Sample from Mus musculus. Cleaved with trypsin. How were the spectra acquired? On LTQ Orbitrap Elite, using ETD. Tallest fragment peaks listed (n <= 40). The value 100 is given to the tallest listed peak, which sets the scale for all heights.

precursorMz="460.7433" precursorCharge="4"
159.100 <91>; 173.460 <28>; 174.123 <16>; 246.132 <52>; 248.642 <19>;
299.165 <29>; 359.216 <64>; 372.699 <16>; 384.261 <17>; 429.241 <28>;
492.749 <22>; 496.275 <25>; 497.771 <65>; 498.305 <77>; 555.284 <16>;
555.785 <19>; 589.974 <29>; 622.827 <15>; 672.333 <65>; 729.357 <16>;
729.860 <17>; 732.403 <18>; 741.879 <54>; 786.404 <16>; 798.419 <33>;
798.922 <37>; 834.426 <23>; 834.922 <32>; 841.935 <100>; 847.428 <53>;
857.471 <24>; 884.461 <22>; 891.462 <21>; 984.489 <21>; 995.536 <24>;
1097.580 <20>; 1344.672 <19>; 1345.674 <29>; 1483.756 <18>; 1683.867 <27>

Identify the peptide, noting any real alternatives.
GVIPNSFDHIFTHISR
P(correct): 99%
Lower-ranked matches: -

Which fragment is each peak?
1683.87 -> y14, 159.10 -> z1, 246.13 -> z2, 359.22 -> z3, 496.28 -> z4, 248.64 -> z4^2, 299.17 -> z5^2, 372.70 -> z6^2, 857.47 -> z7, 429.24 -> z7^2, 497.77 -> z8^2, 555.28 -> z9^2, 672.33 -> z11^2, 729.36 -> z12^2, 834.43 -> z14^2, 174.12 -> c2, 384.26 -> c4, 498.31 -> c5, 732.40 -> c7, 847.43 -> c8, 984.49 -> c9, 492.75 -> c9^2, 1097.58 -> c10, 622.83 -> c11^2, 741.88 -> c13^2, 798.42 -> c14^2, 841.94 -> c15^2, 995.54 -> z8+H, 1344.67 -> z11+H, 555.79 -> z9^2 iso1, 729.86 -> z12^2 iso1, 798.92 -> c14^2 iso1, 834.92 -> z14^2 iso1, 1345.67 -> z11+H iso1

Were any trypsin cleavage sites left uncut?
There are none.

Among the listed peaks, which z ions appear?
z1, z2, z3, z4, z5, z6, z7, z8, z9, z11, z12 and z14.

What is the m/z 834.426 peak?
The peak at m/z 834.426 is assigned to z14^2, which represents the last 14 residues (IPNSFDHIFTHISR), charge 2+.